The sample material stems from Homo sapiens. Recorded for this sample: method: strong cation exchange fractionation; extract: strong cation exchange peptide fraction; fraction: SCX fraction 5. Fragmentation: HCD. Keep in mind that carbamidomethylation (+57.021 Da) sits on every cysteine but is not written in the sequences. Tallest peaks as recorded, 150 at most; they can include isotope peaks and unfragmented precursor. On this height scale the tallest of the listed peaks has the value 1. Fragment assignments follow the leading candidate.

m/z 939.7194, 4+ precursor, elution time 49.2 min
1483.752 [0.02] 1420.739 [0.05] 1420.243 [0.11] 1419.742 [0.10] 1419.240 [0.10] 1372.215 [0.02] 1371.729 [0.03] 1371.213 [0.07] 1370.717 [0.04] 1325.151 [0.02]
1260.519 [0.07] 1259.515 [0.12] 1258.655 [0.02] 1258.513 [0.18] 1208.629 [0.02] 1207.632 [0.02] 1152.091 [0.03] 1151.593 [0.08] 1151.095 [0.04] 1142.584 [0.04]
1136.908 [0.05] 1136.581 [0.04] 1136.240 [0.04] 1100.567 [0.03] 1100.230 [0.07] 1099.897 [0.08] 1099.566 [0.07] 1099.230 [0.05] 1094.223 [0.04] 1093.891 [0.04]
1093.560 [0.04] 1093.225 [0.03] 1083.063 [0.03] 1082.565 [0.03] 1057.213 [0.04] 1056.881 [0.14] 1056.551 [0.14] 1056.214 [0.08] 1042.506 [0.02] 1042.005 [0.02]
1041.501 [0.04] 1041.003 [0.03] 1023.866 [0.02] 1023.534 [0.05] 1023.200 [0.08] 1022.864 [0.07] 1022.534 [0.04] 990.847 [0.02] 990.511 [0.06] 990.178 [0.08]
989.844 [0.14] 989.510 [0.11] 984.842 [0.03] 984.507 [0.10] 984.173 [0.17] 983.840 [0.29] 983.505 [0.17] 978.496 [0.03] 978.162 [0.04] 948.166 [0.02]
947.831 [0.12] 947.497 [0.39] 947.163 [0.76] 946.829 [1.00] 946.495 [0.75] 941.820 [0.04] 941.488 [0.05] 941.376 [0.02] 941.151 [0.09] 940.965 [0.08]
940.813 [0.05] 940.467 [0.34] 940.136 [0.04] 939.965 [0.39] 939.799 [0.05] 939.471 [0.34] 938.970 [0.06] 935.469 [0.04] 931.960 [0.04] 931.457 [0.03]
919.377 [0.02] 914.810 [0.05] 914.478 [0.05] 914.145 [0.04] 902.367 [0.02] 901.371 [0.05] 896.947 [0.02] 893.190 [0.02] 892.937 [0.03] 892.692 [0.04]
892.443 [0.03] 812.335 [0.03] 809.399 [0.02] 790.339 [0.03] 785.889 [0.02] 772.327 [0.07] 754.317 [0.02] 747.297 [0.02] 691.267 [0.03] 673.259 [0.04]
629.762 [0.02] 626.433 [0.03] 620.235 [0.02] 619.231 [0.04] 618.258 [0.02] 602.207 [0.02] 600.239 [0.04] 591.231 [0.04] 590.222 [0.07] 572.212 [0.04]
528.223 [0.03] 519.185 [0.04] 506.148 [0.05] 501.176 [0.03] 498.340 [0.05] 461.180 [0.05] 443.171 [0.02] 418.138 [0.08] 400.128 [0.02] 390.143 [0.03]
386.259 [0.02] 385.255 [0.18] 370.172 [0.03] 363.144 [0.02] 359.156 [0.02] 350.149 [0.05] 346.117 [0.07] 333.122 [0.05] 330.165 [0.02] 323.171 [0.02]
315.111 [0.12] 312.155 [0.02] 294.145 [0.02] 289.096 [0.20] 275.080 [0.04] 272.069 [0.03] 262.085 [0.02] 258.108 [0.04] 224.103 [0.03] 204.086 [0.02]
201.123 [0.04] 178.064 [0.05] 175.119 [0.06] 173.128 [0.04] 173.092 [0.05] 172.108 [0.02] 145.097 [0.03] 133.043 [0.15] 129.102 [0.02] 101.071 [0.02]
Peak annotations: {"1082.565": "y17 2+", "1151.095": "y18 2+ +H", "1207.632": "y19 2+ +L", "1370.717": "y22 2+ +PQT", "914.145": "y22 3+", "1419.240": "y23 2+ +P", "946.495": "y23 3+", "1483.752": "y24 2+ +E", "989.510": "y24 3+", "1022.534": "y25 3+ +V", "1056.214": "y26 3+ +T", "1099.230": "y27 3+ +E", "173.092": "b2 +AT", "333.122": "b3 +C", "461.180": "b4 +Q", "590.222": "b5 +E", "691.267": "b6 +T", "790.339": "b7 +V", "919.377": "b8 +E", "315.111": "b3-H2O", "443.171": "b4-H2O", "572.212": "b5-H2O", "673.259": "b6-H2O", "772.327": "b7-H2O", "901.371": "b8-H2O", "145.097": "a2", "173.128": "internal TV-CO", "201.123": "internal TV", "258.108": "internal QE", "262.085": "internal TC", "289.096": "internal CQ", "312.155": "internal ETV-H2O", "323.171": "internal PPQ", "330.165": "internal ETV", "359.156": "internal QET", "390.143": "internal TCQ", "400.128": "internal CQE-H2O", "418.138": "internal CQE", "519.185": "internal TCQE", "101.071": "immonium Q", "133.043": "immonium C(cam)", "902.367": "b8-H2O isotope", "914.478": "y22 3+ isotope", "914.810": "y22 3+ 2nd isotope", "946.829": "y23 3+ isotope", "947.163": "y23 3+ 2nd isotope", "947.497": "y23 3+ 3rd isotope", "989.844": "y24 3+ isotope", "990.178": "y24 3+ 2nd isotope", "990.511": "y24 3+ 3rd isotope", "1022.864": "y25 3+ isotope", "1023.200": "y25 3+ 2nd isotope", "1023.534": "y25 3+ 3rd isotope", "1056.551": "y26 3+ isotope", "1056.881": "y26 3+ 2nd isotope", "1057.213": "y26 3+ 3rd isotope", "1083.063": "y17 2+ isotope", "1099.566": "y27 3+ isotope", "1099.897": "y27 3+ 2nd isotope", "1100.230": "y27 3+ 3rd isotope", "1151.593": "y18 2+ isotope", "1152.091": "y18 2+ 2nd isotope", "1371.213": "y22 2+ isotope", "1419.742": "y23 2+ isotope", "1420.243": "y23 2+ 2nd isotope", "1420.739": "y23 2+ 3rd isotope"}
Candidate sequences:
- ATCQETVEPPQTLHQQQQQQQQQQEKLPIRQ - 90%
PTMs: only the fixed ones; Mass error: +1.1 ppm; Share of listed intensity explained: 57%; Protein: mRNA-decapping enzyme 1B (DCP1B, Q8IZD4); Position in protein: 238-268; Organism: Homo sapiens; Order not fixed by the main ion series: A1-T2, P10-T12, Q15-Q31